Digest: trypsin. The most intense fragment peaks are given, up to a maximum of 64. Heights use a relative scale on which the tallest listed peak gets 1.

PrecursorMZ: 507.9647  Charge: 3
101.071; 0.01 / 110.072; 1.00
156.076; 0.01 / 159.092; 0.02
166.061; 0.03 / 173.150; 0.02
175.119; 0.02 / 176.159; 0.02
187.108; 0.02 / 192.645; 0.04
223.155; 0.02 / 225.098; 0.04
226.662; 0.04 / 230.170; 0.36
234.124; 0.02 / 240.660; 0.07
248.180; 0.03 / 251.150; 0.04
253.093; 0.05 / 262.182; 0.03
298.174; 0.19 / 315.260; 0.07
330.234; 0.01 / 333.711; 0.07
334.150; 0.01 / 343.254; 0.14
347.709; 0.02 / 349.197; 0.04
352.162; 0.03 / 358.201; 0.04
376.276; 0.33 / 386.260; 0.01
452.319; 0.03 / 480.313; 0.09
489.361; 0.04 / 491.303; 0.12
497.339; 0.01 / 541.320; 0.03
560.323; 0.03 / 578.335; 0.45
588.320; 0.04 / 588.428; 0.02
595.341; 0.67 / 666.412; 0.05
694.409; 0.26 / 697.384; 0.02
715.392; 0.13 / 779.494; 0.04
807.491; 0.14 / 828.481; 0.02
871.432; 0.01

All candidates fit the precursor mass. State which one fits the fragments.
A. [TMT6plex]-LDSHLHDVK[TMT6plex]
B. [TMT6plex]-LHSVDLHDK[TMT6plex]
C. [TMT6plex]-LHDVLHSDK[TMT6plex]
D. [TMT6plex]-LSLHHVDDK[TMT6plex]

Candidate C: [TMT6plex]-LHDVLHSDK[TMT6plex]. In terms of matched b and y ions, the counts are 2 for A, 7 for B, 14 for C and 3 for D.

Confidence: near certain
Ion assignments:
mz,ion
110.07,immonium H
595.34,b3
578.34,y3
230.17,whole tag
376.28,y1
694.41,b4
298.17,b3 2+
807.49,b5
343.25,b1
715.39,y4
491.30,y2
480.31,b2
240.66,b2 2+
315.26,a1
666.41,a4
253.09,int HD
225.10,int HS
779.49,a5
349.20,y4-H2O 2+
251.15,int LH
358.20,y4 2+
352.16,int HDV
452.32,a2
560.32,y3-H2O
697.38,y4-H2O
347.71,b4 2+
223.16,int LH-CO
828.48,y5